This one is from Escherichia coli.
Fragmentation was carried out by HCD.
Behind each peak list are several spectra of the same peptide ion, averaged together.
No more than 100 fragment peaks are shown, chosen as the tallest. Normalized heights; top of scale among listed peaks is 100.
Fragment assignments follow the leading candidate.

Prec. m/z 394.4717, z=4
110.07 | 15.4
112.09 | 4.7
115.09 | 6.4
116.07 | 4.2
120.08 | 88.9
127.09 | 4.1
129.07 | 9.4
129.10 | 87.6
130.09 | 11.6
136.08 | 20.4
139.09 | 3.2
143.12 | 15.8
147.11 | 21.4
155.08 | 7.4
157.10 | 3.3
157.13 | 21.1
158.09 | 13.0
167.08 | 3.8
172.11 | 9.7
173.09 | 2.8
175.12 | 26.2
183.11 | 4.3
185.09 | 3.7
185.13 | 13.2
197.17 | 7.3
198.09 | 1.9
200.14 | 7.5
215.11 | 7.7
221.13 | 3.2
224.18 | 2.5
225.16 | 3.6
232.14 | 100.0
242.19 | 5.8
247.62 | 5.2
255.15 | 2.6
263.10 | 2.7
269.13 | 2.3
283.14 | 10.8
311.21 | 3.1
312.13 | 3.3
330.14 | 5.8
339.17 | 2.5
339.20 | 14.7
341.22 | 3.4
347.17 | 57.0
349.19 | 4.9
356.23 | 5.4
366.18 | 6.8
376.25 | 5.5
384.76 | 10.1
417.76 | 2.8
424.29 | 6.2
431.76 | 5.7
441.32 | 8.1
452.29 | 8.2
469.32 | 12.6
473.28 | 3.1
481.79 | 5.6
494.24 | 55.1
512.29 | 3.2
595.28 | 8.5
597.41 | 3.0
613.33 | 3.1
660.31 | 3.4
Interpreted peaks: 175.12 -> y1 +R, 232.14 -> y2 +G, 347.17 -> y3 +D, 494.24 -> y4 +F, 247.62 -> y4++, 595.28 -> y5 +T, 242.19 -> b2 +KL, 356.23 -> b3 +N, 469.32 -> b4 +I, 597.41 -> b5 +K, 376.25 -> b7++ +PG, 158.09 -> y1-NH3, 215.11 -> y2-NH3, 330.14 -> y3-NH3, 224.18 -> b2-H2O, 225.16 -> b2-NH3, 339.20 -> b3-NH3, 452.29 -> b4-NH3, 431.76 -> b8-NH3++, 481.79 -> b9-H2O++, 441.32 -> a4, 127.09 -> PG-CO internal, 155.08 -> PG internal, 263.10 -> FD internal, 283.14 -> PGQ internal, 341.22 -> LNI internal, 112.09 -> imm(R-NH3), 120.08 -> imm(F)
ID: KLNIKPGQTTFDGR (prob. 0.99)
Modifications: none | Intensity explained: 59% | Protein match: NADH-quinone oxidoreductase subunit E (nuoE, P0AFD1) | Organism: Escherichia coli | Residues whose order the peaks leave open: K1-L2, P6-G7, Q8-T9